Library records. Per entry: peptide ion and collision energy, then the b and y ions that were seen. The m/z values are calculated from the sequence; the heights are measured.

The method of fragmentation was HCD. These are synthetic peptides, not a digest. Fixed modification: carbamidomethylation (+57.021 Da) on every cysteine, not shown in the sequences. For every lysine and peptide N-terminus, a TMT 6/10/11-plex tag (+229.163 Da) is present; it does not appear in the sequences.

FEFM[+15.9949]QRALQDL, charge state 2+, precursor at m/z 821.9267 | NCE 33
375.19 = 9 "y3"
377.24 = 24 "b1"
506.28 = 33 "b2"
542.78 = 13 "b6(2+)"
578.29 = 4 "b7(2+)"
634.84 = 8 "b8(2+)"
653.35 = 15 "b3"
698.87 = 15 "b9(2+)"
756.38 = 100 "b10(2+)"
800.39 = 10 "b4"
843.47 = 6 "y7"
928.44 = 4 "b5"
1137.57 = 5 "y9"
1266.61 = 8 "y10"

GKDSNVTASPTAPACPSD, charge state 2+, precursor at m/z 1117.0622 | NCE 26
221.08 = 3 "y2"
318.13 = 32 "y3"
478.16 = 24 "y4"
646.25 = 100 "y6"
659.87 = 10 "b9(2+)"
717.29 = 14 "y7"
758.92 = 7 "b11(2+)"
794.44 = 29 "b12(2+)"
842.97 = 3 "b13(2+)"
878.49 = 5 "b14(2+)"
915.39 = 20 "y9"
958.50 = 14 "b15(2+)"
960.55 = 4 "b5"
1059.62 = 8 "b6"
1160.67 = 6 "b7"
1231.70 = 13 "b8"
1318.74 = 23 "b9"
1516.84 = 5 "b11"
1587.87 = 19 "b12"

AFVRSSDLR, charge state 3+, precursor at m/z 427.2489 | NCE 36
175.12 = 27 "y1"
288.20 = 100 "y2"
301.21 = 13 "b1"
352.23 = 7 "b4(2+)"
395.74 = 1 "b5(2+)"
403.23 = 2 "y3"
439.26 = 3 "b6(2+)"
448.28 = 25 "b2"
490.26 = 4 "y4"
496.77 = 64 "b7(2+)"
547.34 = 7 "b3"
553.31 = 2 "b8(2+)"
577.29 = 8 "y5"

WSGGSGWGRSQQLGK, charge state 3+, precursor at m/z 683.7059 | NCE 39
376.28 = 45 "y1"
416.25 = 46 "b1"
433.30 = 100 "y2"
445.27 = 2 "y6(2+)"
503.28 = 20 "b2"
523.32 = 5 "y7(2+)"
546.38 = 48 "y3"
551.83 = 3 "y8(2+)"
560.30 = 8 "b3"
580.79 = 14 "b9(2+)"
617.32 = 13 "b4"
644.87 = 4 "y9(2+)"
673.38 = 7 "y10(2+)"
688.34 = 5 "b11(2+)"
704.36 = 14 "b5"
716.90 = 3 "y11(2+)"
745.41 = 6 "y12(2+)"
752.37 = 9 "b12(2+)"
761.38 = 31 "b6"
773.92 = 20 "y13(2+)"
802.50 = 8 "y5"
808.91 = 8 "b13(2+)"
817.43 = 49 "y14(2+)"
837.42 = 3 "b14(2+)"
889.53 = 18 "y6"
1004.48 = 6 "b8"

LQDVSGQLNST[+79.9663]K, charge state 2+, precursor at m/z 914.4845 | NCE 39
343.25 = 41 "b1"
376.28 = 47 "y1"
471.31 = 25 "b2"
586.34 = 100 "b3"
685.41 = 20 "b4"
772.44 = 14 "b5"
829.46 = 8 "b6"
957.52 = 22 "b7"
1070.60 = 7 "b8"
1184.65 = 11 "b9"
1271.68 = 2 "b10"

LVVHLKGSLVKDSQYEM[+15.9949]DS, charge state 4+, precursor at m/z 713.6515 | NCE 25
106.05 = 5 "y1"
221.08 = 28 "y2"
339.73 = 5 "b4(2+)"
368.11 = 33 "y3"
383.60 = 6 "b6(3+)"
396.27 = 3 "b5(2+)"
402.61 = 3 "b7(3+)"
431.62 = 3 "b8(3+)"
469.31 = 5 "b9(3+)"
497.15 = 9 "y4"
502.34 = 8 "b10(3+)"
541.39 = 4 "b3"
574.90 = 3 "b6(2+)"
621.42 = 33 "b11(3+)"
646.93 = 1 "b8(2+)"
659.77 = 38 "b12(3+)"
660.22 = 10 "y5"
688.78 = 22 "b13(3+)"
703.47 = 4 "b9(2+)"
731.46 = 94 "b14(3+)"
753.00 = 4 "b10(2+)"
785.82 = 73 "b15(3+)"
788.28 = 3 "y6"
828.83 = 100 "b16(3+)"
875.31 = 1 "y7"
877.84 = 36 "b17(3+)"
916.19 = 5 "b18(3+)"

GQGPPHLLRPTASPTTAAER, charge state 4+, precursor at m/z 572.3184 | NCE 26
175.12 = 28 "y1"
304.16 = 4 "y2"
373.20 = 59 "y7(2+)"
375.20 = 17 "y3"
395.91 = 6 "b9(3+)"
402.22 = 85 "b6(2+)"
415.25 = 7 "b2"
416.71 = 13 "y8(2+)"
446.24 = 25 "y4"
458.76 = 22 "b7(2+)"
472.27 = 100 "b3"
485.62 = 6 "b12(3+)"
514.63 = 69 "b13(3+)"
515.31 = 21 "b8(2+)"
546.98 = 8 "b14(3+)"
547.28 = 47 "y5"
551.28 = 4 "y11(2+)"
569.32 = 9 "b4"
573.32 = 27 "y16(3+)"
580.66 = 66 "b15(3+)"
593.36 = 6 "b9(2+)"
605.67 = 22 "y17(3+)"
614.35 = 22 "b16(3+)"
624.67 = 7 "y18(3+)"
638.02 = 13 "b17(3+)"
648.33 = 22 "y6"
661.70 = 9 "b18(3+)"
685.87 = 49 "y13(2+)"
727.93 = 18 "b12(2+)"
742.41 = 94 "y14(2+)"
745.38 = 25 "y7"
771.44 = 85 "b13(2+)"
810.94 = 38 "y15(2+)"
832.42 = 7 "y8"
859.47 = 59 "y16(2+)"
870.49 = 10 "b15(2+)"

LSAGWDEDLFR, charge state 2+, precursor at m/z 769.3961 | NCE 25
175.12 = 30 "y1"
322.19 = 5 "y2"
343.25 = 48 "b1"
430.29 = 15 "b2"
435.27 = 100 "y3"
501.32 = 14 "b3"
550.30 = 16 "y4"
558.34 = 7 "b4"
679.34 = 62 "y5"
744.42 = 9 "b5"
794.37 = 5 "y6"
859.45 = 45 "b6"
980.45 = 1 "y7"
988.49 = 7 "b7"
1037.47 = 7 "y8"
1103.52 = 33 "b8"
1108.51 = 5 "y9"
1195.54 = 13 "y10"
1216.60 = 5 "b9"
1363.67 = 4 "b10"

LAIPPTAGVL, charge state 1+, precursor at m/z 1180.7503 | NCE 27
343.25 = 4 "b1"
414.29 = 18 "b2"
527.38 = 87 "b3"
557.33 = 2 "y6"
624.43 = 4 "b4"
654.38 = 100 "y7"
767.47 = 4 "y8"
822.53 = 3 "b6"
838.50 = 2 "y9"
893.57 = 7 "b7"
950.59 = 3 "b8"
1049.66 = 8 "b9"

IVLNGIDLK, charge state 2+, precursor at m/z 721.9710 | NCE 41
343.25 = 100 "b1"
376.28 = 43 "y1"
442.32 = 75 "b2"
489.36 = 83 "y2"
555.41 = 29 "b3"
604.39 = 26 "y3"
669.45 = 18 "b4"
717.47 = 5 "y4"
726.47 = 20 "b5"
774.49 = 18 "y5"
839.56 = 7 "b6"
888.54 = 17 "y6"
954.58 = 24 "b7"
1001.62 = 16 "y7"
1067.67 = 3 "b8"
1100.69 = 13 "y8"

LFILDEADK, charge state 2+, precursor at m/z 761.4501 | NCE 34
343.25 = 68 "b1"
376.28 = 100 "y1"
490.32 = 50 "b2"
491.30 = 14 "y2"
562.34 = 17 "y3"
603.41 = 36 "b3"
691.38 = 33 "y4"
716.49 = 16 "b4"
806.41 = 18 "y5"
831.52 = 25 "b5"
919.49 = 19 "y6"
960.56 = 7 "b6"
1031.60 = 3 "b7"
1032.58 = 10 "y7"
1146.62 = 13 "b8"
1179.65 = 13 "y8"

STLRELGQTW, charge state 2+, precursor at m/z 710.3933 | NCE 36
205.10 = 78 "y1"
306.14 = 90 "y2"
317.20 = 29 "b1"
408.74 = 35 "b5(2+)"
418.25 = 24 "b2"
465.28 = 12 "b6(2+)"
493.80 = 37 "b7(2+)"
531.33 = 45 "b3"
557.82 = 100 "b8(2+)"
608.35 = 90 "b9(2+)"
816.48 = 18 "b5"
889.45 = 18 "y7"
929.56 = 12 "b6"
986.58 = 45 "b7"
1002.54 = 29 "y8"
1103.58 = 43 "y9"
1114.64 = 43 "b8"
1215.69 = 14 "b9"

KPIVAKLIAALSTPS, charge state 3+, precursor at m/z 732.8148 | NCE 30
203.10 = 100 "y2"
294.22 = 3 "b1(2+)"
304.15 = 12 "y3"
399.29 = 1 "b3(2+)"
448.82 = 2 "b4(2+)"
484.34 = 1 "b5(2+)"
587.43 = 5 "b1"
662.97 = 3 "b6(2+)"
719.51 = 5 "b7(2+)"
776.05 = 9 "b8(2+)"
811.57 = 10 "b9(2+)"
847.09 = 19 "b10(2+)"
903.63 = 21 "b11(2+)"
947.15 = 23 "b12(2+)"
967.67 = 2 "b5"
997.67 = 21 "b13(2+)"